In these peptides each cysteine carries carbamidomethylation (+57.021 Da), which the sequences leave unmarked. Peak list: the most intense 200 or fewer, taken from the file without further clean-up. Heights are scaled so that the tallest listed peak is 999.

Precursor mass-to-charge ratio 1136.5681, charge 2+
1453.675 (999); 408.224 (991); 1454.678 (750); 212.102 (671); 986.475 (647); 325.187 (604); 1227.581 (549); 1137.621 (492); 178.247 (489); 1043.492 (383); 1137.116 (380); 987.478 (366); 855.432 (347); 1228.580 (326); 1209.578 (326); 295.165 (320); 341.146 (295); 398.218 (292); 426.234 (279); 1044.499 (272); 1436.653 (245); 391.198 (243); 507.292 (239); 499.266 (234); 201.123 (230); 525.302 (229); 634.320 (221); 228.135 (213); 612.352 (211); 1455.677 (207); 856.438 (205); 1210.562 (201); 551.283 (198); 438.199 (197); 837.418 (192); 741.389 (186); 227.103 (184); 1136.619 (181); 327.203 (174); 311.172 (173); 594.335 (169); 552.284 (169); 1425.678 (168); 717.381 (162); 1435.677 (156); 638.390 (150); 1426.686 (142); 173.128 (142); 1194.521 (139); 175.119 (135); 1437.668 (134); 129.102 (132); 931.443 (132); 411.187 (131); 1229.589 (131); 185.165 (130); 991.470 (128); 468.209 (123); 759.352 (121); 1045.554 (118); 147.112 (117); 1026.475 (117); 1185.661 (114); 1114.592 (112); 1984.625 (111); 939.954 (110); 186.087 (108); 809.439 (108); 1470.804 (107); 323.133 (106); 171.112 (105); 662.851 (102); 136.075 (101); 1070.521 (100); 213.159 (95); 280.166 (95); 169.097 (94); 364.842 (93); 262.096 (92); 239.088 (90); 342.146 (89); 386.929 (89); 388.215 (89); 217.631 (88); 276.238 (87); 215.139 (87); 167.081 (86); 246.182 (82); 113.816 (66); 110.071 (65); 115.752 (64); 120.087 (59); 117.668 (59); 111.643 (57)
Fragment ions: y2 (295.17), y9 (1045.55), b3 (398.22), b4 (499.27), b5 (612.35), b6 (741.39), b7 (855.43), b8 (986.48), b9 (1043.49), b11 (1227.58), b13 (1453.68), b17²⁺ (939.95), b5-H2O (594.34), b7-H2O (837.42), b9-NH3 (1026.48), b11-H2O (1209.58), b11-NH3 (1210.56), b13-H2O (1435.68), b13-NH3 (1436.65), b17-NH3²⁺ (931.44), a13 (1425.68), int EPN-H2O (323.13), int PNL (325.19), int EPN (341.15), int PSPE (411.19), int PNLT (426.23), int PEPN (438.20), int PNLTV (525.30), int PEPNL (551.28), int PNLTVL (638.39), Imm-H (110.07), Imm-Y (136.08), int EPN+i (342.15), b7+i (856.44), b8+i (987.48), b9+i (1044.50), b11+i (1228.58), b11+2i (1229.59), a13+i (1426.69), b13-NH3+i (1437.67), b13+i (1454.68), b13+2i (1455.68)
Plausible peptides: {"FLHTLENMGPSPEPNLTVLY": "99%"}
Molecular formula: C104H158N24O31S | Precursor error: -1.3 ppm | Matched intensity: 56% | Observed mass: 2271.122 Da | Residues the ladder does not order: F1-H3, P10-S11, P12-E13, P14-T17, L19-Y20

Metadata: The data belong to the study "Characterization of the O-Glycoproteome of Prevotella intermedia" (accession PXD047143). The sample was sourced from Prevotella intermedia ATCC 25611 = DSM 20706. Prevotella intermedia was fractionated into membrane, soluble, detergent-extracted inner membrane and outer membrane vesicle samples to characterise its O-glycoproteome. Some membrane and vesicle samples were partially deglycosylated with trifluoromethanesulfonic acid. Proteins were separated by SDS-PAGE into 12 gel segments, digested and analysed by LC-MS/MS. The sample: strain: ATCC 25611. Digest: trypsin. The data come from Orbitrap Fusion Lumos.